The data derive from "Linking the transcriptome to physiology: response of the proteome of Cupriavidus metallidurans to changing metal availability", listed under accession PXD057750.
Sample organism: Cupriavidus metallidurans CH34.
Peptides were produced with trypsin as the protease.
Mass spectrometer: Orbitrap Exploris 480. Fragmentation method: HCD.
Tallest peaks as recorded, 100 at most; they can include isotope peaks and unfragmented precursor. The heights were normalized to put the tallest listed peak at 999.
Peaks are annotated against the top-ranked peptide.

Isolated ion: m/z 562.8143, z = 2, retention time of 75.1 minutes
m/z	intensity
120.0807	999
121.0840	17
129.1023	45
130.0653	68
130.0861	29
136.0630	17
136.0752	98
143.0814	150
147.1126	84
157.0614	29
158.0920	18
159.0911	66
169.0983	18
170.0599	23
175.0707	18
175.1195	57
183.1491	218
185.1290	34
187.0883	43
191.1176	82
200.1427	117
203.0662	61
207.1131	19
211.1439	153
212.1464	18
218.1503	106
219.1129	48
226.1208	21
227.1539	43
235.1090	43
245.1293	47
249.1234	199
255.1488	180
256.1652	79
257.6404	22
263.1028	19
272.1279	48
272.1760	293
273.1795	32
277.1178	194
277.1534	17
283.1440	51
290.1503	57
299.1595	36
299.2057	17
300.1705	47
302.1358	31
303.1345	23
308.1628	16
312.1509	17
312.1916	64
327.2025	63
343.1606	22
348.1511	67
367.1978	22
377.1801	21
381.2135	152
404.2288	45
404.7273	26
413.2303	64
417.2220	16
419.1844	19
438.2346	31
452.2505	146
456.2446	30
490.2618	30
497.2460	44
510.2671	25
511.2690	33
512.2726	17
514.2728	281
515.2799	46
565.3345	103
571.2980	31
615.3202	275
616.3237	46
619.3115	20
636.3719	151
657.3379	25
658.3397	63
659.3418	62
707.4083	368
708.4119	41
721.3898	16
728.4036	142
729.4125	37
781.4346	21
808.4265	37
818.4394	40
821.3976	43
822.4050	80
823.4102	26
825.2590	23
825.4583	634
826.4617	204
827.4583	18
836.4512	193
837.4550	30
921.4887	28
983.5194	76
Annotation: 158.0920 [y1-NH3+]; 159.0911 [imm W]; 175.1195 [y1+]; 249.1234 [y4-NH3++]; 257.6404 [y4++]; 272.1760 [a2+]; 273.1795 [a2+ isotope]; 299.1595 [y5-H2O++]; 300.1705 [b2+]; 308.1628 [y5++]; 312.1916 [int. PLT]; 404.2288 [y7-H2O++]; 404.7273 [y7-H2O++ isotope]; 413.2303 [y7++]; 417.2220 [y3+]; 497.2460 [y4-NH3+]; 514.2728 [y4+]; 515.2799 [y4+ isotope]; 615.3202 [y5+]; 616.3237 [y5+ isotope]; 728.4036 [y6+]; 729.4125 [y6+ isotope]; 808.4265 [y7-NH3+]; 825.4583 [y7+]; 826.4617 [y7+ isotope]; 827.4583 [y7+ 2nd isotope]
Best match: WLPLTPQNR
Confidence in the match: confident
Modifications: none
Bonds covered: 6 of 8
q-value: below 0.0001
Organism: Cupriavidus metallidurans
Probably mixed in: AAFEAALAYAK, 2+, precursor 563.30. Ions: 143.0814 [b2+]; 147.1126 [y1+]; 218.1503 [y2+]; 290.1503 [b3+]; 381.2135 [y3+]; 452.2505 [y4+]; 565.3345 [y5+]; 636.3719 [y6+]; 707.4083 [y7+]; 836.4512 [y8+]; 983.5194 [y9+]